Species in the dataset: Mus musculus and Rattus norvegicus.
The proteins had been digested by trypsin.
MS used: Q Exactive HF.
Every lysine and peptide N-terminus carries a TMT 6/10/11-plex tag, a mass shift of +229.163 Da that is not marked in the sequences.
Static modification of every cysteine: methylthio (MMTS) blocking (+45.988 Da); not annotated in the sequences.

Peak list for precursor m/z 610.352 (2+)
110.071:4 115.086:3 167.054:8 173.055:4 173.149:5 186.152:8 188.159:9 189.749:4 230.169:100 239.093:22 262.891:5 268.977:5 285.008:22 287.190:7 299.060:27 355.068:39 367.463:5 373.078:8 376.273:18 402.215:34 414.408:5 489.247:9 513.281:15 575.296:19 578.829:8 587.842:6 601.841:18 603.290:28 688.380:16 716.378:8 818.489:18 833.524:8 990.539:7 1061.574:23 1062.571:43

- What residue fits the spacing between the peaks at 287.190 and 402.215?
  A gap of 115.025 fits aspartate (D), residue mass 115.027.

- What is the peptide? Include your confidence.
  GDSNIQK (very strong)

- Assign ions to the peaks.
  376.273 is y1, 818.489 is y5, 287.190 is b1, 402.215 is b2, 489.247 is b3, 603.290 is b4, 716.378 is b5, 575.296 is a4, 688.380 is a5, 601.841 is prec-NH3++, 230.169 is whole tag

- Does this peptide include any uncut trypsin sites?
  It has none.

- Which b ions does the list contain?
  b1, b2, b3, b4 and b5.

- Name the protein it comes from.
  Tyrosine-protein phosphatase non-receptor type 2 (Ptpn2, Q06180, Mus musculus), residues 281 to 287; number of other genes with the same peptide: 1.

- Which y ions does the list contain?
  y1 and y5.